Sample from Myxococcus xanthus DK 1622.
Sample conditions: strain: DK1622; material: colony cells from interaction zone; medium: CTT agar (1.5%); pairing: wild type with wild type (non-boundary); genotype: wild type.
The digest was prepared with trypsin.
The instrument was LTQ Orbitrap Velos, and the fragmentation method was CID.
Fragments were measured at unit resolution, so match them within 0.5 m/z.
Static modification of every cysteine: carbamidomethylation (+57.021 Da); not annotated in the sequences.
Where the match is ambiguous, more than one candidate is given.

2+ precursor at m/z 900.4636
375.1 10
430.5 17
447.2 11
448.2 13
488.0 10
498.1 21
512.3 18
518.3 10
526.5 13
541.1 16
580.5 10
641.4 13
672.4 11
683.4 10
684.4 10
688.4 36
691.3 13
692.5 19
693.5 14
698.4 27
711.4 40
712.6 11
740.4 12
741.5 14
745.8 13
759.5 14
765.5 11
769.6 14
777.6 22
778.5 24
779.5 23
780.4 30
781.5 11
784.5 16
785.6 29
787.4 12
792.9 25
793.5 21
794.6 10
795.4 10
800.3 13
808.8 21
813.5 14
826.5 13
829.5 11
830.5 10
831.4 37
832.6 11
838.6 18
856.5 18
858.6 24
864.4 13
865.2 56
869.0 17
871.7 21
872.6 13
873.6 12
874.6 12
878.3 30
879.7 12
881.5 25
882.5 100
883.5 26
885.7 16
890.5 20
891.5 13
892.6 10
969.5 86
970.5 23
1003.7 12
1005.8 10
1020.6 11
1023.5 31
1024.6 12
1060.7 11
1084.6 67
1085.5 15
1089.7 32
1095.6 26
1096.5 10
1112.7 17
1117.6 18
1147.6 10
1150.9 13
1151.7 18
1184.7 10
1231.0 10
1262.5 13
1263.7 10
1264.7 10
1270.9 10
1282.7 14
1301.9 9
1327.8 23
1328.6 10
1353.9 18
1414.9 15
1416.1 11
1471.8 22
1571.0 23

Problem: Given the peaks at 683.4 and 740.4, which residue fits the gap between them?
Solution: The peaks are 57.0 apart, matching glycine (G) with residue mass 57.0.

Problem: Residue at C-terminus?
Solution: That is asparagine (N).

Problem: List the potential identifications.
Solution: ASGAVLALGSDFPVERPN
Conf.: 99%

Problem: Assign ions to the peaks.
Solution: y17^2+ (865.2), y6 (711.4), b12 (1089.7), y7 (858.6), b16 (1571.0), y10 (1117.6), y13 or b15 (1414.9), b9 (740.4), y9 (1060.7), y6 isotope (712.6), b8 (683.4), y12 (1301.9)

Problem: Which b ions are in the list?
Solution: b8, b9, b12 and b16.

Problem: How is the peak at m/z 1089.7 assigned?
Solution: m/z 1089.7, ion b12, the first 12 residues (ASGAVLALGSDF), charge 1+.

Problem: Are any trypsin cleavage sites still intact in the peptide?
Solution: No, none.